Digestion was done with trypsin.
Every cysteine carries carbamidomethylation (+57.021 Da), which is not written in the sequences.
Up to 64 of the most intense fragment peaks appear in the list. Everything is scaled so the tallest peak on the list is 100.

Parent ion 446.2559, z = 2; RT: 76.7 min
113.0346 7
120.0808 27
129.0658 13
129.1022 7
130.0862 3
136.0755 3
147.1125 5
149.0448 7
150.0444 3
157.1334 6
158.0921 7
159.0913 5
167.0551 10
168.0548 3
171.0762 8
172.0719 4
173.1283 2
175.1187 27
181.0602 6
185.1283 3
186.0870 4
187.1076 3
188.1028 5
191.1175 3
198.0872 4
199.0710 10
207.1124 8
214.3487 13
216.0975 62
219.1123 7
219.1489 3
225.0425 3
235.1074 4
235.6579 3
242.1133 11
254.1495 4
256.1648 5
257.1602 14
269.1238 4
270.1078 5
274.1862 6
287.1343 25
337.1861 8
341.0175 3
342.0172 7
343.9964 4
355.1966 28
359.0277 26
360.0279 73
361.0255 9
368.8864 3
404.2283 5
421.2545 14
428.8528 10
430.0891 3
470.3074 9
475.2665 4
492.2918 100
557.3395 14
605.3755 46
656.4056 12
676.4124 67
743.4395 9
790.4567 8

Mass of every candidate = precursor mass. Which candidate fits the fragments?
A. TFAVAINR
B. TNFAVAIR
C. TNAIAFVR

Option C. Totals of matched b and y ions: 2 for A, 4 for B and 9 for C.

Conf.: confident, 99%
Matched peaks: 492.2918 y4+, 676.4124 y6+, 216.0975 b2+, 605.3755 y5+, 175.1187 y1+, 120.0808 Imm-F, 287.1343 b3+, 421.2545 y3+, 257.1602 y2-NH3+, 199.0710 b2-NH3+, 790.4567 y7+, 219.1123 int AF, 158.0921 y1-NH3+, 157.1334 int AI-CO, 274.1862 y2+, 404.2283 y3-NH3+, 270.1078 b3-NH3+, 188.1028 a2+, 256.1648 int AIA, 269.1238 b3-H2O+, 475.2665 y4-NH3+, 198.0872 b2-H2O+, 186.0870 int NA, 185.1283 int AI, 191.1175 int AF-CO